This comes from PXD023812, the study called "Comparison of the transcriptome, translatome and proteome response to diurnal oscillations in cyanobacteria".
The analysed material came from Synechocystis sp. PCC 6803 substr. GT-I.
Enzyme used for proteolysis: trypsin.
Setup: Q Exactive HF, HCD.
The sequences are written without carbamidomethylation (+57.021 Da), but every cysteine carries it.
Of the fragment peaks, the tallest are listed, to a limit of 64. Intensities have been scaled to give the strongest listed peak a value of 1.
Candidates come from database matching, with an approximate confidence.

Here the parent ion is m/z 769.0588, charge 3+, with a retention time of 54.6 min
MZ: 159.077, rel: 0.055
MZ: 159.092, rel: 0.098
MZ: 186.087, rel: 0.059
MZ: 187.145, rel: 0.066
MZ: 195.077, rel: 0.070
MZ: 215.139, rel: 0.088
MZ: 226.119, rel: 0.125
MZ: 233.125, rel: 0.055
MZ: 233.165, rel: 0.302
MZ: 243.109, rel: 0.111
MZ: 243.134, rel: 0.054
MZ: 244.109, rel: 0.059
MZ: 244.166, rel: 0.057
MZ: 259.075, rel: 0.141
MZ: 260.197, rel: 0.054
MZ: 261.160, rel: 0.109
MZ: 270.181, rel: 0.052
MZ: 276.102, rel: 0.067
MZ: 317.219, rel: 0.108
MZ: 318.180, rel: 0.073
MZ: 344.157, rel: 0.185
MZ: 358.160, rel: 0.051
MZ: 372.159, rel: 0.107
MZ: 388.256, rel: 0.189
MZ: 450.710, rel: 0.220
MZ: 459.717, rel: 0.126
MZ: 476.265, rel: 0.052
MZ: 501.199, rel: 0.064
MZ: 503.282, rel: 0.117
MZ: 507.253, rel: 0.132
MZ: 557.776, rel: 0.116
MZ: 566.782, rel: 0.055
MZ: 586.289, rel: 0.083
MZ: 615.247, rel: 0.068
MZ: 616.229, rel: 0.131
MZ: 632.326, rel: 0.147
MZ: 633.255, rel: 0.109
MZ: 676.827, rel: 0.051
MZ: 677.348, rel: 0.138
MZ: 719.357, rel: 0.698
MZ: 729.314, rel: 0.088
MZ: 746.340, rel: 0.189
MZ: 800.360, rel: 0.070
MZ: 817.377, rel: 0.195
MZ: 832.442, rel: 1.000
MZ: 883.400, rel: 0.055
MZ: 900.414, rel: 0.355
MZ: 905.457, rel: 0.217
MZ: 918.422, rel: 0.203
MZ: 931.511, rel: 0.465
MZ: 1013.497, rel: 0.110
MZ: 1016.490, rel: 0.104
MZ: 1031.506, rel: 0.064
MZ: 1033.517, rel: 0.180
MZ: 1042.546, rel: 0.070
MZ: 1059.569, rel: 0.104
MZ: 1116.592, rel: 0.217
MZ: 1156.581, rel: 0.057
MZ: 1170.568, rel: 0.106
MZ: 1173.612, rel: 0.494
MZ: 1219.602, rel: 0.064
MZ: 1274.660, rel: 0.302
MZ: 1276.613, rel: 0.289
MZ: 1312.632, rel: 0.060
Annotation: 159.077 is internal TG | 186.087 is internal GQ | 187.145 is internal TL-CO | 215.139 is internal TL | 243.109 is internal GGQ | 243.134 is internal LE | 259.075 is b2-NH3 | 260.197 is y2 | 276.102 is b2 | 317.219 is y3 | 344.157 is internal TGGQ | 358.160 is internal LED | 372.159 is b3-NH3 | 388.256 is y4 | 501.199 is b4-NH3 | 503.282 is y5 | 615.247 is b5-H2O | 616.229 is b5-NH3 | 632.326 is y6 | 633.255 is b5 | 719.357 is y7 | 729.314 is b6-NH3 | 746.340 is b6 | 817.377 is b7 | 832.442 is y8 | 900.414 is b8-H2O | 918.422 is b8 | 931.511 is y9 | 1013.497 is b9-H2O | 1031.506 is b9 | 1042.546 is y10-NH3 | 1059.569 is y10 | 1116.592 is y11 | 1156.581 is y12-NH3 | 1173.612 is y12 | 1274.660 is y13
Putative peptide: QM(+15.99)LEDIATLTGGQVISEDAGLK, probability 99%
Mods: oxidation on M2 | Precursor error: +1.2 ppm | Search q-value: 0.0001 | Protein match: Chaperonin GroEL 1 (groEL1, Q05972) | Order not shown by the fragments: Q1-M2, L3-D5, L21-K22